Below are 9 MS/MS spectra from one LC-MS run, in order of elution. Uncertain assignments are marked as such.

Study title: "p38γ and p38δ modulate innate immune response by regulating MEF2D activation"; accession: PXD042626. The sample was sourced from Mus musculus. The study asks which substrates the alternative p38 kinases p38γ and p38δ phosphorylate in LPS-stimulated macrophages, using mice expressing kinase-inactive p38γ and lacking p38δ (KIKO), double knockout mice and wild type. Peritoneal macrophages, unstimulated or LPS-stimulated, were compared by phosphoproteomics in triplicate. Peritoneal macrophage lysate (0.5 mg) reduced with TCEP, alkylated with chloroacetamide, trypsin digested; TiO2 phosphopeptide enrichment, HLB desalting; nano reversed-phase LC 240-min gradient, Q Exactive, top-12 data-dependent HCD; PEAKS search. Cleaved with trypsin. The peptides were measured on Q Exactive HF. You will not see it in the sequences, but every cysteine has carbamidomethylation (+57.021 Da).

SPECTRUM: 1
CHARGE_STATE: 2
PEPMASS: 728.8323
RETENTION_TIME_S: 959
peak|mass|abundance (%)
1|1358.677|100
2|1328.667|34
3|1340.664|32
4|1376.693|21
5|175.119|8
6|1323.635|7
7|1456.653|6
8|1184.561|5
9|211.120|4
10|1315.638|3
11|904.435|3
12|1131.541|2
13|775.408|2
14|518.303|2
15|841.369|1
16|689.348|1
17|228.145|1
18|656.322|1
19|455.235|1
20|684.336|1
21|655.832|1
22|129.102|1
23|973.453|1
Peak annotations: y1+ = 175.119, prec+ = 1456.653, b12-H3PO4+ = 1184.561, b2-NH3+ = 211.120, y8+ = 904.435, y11-H3PO4+ = 1131.541, y7+ = 775.408, y4+ = 518.303, b9-H3PO4+ = 841.369, b2+ = 228.145, b5-H3PO4+ = 455.235, y9-H3PO4+ = 973.453
Top hit: ARASS(+79.97)EGAEQSKR (prob. 0.65) or ARAS(+79.97)SEGAEQSKR (prob. 0.25)
Positional isomers that this scan does not fully resolve.
Observed mass: 1455.650 Da

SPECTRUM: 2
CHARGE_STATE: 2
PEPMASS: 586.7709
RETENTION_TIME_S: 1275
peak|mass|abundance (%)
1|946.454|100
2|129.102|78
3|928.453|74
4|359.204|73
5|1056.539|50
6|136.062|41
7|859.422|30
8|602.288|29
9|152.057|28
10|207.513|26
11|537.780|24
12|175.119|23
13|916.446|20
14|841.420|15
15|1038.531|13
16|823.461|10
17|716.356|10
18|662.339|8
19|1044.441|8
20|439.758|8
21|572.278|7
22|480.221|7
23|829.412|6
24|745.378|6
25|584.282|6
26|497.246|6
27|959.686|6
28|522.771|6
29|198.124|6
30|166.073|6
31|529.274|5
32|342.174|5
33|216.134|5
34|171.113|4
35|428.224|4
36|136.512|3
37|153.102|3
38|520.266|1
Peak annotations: y10-H3PO4+ = 946.454, y3+ = 359.204, y9-H3PO4+ = 859.422, y6-H3PO4+ = 602.288, prec-H3PO4++ = 537.780, y1+ = 175.119, b8-H3PO4+ = 716.356, y10+ = 1044.441, b2-H2O+ = 198.124, b4-H2O+ = 342.174, b2+ = 216.134, y4-H3PO4+ = 428.224
Top hit: KSGSISSS(+79.97)PSR (prob. 0.85) or KSGSIS(+79.97)SSPSR (prob. 0.05) or KSGSISS(+79.97)SPSR (prob. 0.05)
Positional isomers that this scan does not fully resolve.
Modifications: phosphorylation on S8 | Mass error: +3.3 ppm | Explained intensity: 41% | Observed mass: 1171.527 Da

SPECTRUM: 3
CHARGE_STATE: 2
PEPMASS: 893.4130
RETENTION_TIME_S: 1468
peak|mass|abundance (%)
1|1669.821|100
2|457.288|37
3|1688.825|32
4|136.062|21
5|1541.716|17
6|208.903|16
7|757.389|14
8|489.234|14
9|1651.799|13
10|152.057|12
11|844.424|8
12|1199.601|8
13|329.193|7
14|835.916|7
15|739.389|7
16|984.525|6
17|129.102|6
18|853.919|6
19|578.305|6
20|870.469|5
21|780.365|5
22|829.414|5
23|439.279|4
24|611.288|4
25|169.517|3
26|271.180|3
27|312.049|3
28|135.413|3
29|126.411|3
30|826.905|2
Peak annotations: y4+ = 457.288, b16-H3PO4+ = 1541.716, y8-H3PO4+ = 757.389, b5+ = 489.234, prec-H3PO4++ = 844.424, y12-H3PO4+ = 1199.601, y10-H3PO4+ = 984.525, y1-H2O+ = 129.102, y9-H3PO4+ = 870.469, y16-H3PO4++ = 780.365, y4-H2O+ = 439.279
Top hit: KSTGDSQNLGSSS(+79.97)PGRK (prob. 0.80) or KSTGDSQNLGS(+79.97)SSPGRK (prob. 0.05)
Positional isomers that this scan does not fully resolve.
Observed mass: 1784.811 Da

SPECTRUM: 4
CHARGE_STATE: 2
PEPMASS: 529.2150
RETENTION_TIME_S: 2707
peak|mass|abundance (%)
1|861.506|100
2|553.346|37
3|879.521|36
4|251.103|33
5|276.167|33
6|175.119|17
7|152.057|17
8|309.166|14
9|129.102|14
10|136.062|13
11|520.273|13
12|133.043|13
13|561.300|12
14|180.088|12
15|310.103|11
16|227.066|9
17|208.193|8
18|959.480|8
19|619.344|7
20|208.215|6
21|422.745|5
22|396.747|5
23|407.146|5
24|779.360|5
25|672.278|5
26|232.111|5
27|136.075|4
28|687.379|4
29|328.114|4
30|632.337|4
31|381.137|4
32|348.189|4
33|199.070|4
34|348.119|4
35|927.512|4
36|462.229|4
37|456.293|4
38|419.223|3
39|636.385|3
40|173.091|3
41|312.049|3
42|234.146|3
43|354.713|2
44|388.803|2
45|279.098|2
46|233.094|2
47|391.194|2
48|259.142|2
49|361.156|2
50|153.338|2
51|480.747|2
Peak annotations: y2+ = 276.167, y1+ = 175.119, y5+ = 561.300, b2-H3PO4+ = 227.066, b3-H3PO4+ = 328.114, y6+ = 632.337, y4+ = 462.229, y3+ = 391.194, y2-NH3+ = 259.142
Top hit: (+42.01)-S(+79.97)DTAVADTR (prob. 0.50) or (+42.01)-SDT(+79.97)AVADTR (prob. 0.50)
Positional isomers that this scan does not fully resolve.
Observed mass: 1056.415 Da
Probably co-isolated: DYCVTANSK (2+), giving y2+ = 234.146, b2+ = 279.098, y3+ = 348.189, y4+ = 419.223, y5+ = 520.273, y6+ = 619.344

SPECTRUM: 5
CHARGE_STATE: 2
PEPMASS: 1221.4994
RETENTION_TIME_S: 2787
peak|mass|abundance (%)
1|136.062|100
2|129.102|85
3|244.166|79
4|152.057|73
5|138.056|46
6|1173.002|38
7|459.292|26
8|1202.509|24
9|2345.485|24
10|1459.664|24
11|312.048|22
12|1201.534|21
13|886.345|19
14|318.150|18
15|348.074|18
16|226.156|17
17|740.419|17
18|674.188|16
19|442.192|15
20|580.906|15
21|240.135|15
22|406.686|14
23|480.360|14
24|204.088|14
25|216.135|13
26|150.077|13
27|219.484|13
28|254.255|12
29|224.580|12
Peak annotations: y1-H2O+ = 129.102, y2+ = 244.166, y4+ = 459.292, y11-H3PO4+ = 1201.534, b8+ = 886.345, y2-H2O+ = 226.156, b4+ = 442.192, b2+ = 240.135
Top hit: (-17.03)-QKSDAEEDGVTGS(+79.97)QDEEDSKPK (prob. 0.65) or (-17.03)-QKSDAEEDGVT(+79.97)GSQDEEDSKPK (prob. 0.20)
Positional isomers that this scan does not fully resolve.
Observed mass: 2440.984 Da

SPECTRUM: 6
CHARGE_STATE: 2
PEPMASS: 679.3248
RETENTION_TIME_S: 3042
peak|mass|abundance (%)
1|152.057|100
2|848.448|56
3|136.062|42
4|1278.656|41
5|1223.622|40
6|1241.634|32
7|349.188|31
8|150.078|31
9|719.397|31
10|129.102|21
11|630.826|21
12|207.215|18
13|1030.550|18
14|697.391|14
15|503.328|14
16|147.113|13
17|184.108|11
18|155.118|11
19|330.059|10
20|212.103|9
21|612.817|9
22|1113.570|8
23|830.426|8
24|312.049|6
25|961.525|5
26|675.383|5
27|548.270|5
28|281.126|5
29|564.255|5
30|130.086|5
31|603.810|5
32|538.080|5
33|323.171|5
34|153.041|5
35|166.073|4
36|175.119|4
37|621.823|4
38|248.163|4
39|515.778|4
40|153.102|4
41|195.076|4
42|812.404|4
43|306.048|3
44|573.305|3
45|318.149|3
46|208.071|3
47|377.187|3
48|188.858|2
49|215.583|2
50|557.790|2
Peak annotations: y7+ = 848.448, y6+ = 719.397, y1-H2O+ = 129.102, y9-H3PO4+ = 1030.550, y4+ = 503.328, y1+ = 147.113, b2-H2O+ = 212.103, b10-H3PO4+ = 1113.570, y7-H2O+ = 830.426, y8+ = 961.525, y1-NH3+ = 130.086, y2+ = 248.163, y9-H3PO4++ = 515.778
Top hit: QTS(+79.97)IETDRVTK (prob. 0.90) or QT(+79.97)SIETDRVTK (prob. 0.05)
Positional isomers that this scan does not fully resolve.
Modifications: phosphorylation on S3 | Mass error: +4.7 ppm | Explained intensity: 28% | Observed mass: 1356.635 Da

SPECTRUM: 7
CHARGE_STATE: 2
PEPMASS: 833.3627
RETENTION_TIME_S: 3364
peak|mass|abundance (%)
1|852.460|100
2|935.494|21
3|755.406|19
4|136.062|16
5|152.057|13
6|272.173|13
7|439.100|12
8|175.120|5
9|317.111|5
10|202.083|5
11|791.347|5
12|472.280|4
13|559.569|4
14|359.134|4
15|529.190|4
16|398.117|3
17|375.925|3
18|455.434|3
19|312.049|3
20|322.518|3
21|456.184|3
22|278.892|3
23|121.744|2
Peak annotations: y8+ = 852.460, y9-H3PO4+ = 935.494, y7+ = 755.406, y2+ = 272.173, y1+ = 175.120, b3+ = 317.111, b2+ = 202.083
Top hit: SNDTSQT(+79.97)PPGETVPR (prob. 0.95)
Modifications: phosphorylation on T7 | Mass error: +3.9 ppm | Explained intensity: 66% | Observed mass: 1664.711 Da

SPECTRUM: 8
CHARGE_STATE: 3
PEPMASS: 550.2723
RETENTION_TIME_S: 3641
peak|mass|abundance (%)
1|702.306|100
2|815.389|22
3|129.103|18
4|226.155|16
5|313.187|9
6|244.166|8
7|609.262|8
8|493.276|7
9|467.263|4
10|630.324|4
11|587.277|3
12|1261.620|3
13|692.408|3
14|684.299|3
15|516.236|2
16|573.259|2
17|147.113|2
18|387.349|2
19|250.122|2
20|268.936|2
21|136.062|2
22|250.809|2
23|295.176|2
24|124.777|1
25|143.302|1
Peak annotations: b6+ = 702.306, b7+ = 815.389, y1-H2O+ = 129.103, y2-H2O+ = 226.155, y3-H3PO4+ = 313.187, y2+ = 244.166, y5+ = 609.262, b5+ = 587.277, b6-H2O+ = 684.299, b4+ = 516.236, y1+ = 147.113
Top hit: ERTEADLPKPTS(+79.97)PK (prob. 0.95)
Modifications: phosphorylation on S12 | Mass error: +4.9 ppm | Explained intensity: 84% | Observed mass: 1647.795 Da

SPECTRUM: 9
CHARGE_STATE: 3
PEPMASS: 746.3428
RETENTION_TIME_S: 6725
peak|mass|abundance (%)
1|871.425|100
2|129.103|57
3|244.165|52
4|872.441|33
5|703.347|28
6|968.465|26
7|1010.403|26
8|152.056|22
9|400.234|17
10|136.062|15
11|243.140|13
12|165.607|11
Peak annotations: y9+ = 871.425, y1-H2O+ = 129.103, y2+ = 244.165, y7+ = 703.347
Top hit: KNLFDNQGNAS(+79.97)PPAGPSSMPK (prob. 0.60)
Observed mass: 2236.007 Da